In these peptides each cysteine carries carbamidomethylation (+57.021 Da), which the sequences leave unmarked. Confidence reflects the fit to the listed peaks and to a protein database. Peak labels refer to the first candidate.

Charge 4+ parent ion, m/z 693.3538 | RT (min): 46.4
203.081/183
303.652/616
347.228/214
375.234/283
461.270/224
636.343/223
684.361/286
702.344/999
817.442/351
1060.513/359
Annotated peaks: y3 = 347.228, y4 = 461.270, y7 = 817.442, y12++ = 684.361, b11++ = 702.344
Proposed peptide: KTWQHLHQESQPPLNENELNSIK
ID confidence: tentative, 60%
Neutral mass: 2769.386 Da

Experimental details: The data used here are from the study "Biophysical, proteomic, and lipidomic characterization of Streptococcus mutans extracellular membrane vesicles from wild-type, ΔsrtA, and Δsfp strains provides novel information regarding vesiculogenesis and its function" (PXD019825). Species sampled: Streptococcus mutans serotype C. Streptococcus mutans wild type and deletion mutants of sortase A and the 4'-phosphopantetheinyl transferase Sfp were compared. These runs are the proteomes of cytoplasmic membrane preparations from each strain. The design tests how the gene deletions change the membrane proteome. Conditions of this sample: material: cytoplasmic membrane; medium: Terleckyj defined medium; genotype: sfp deletion. For digestion, trypsin was used. Acquired on Q Exactive HF.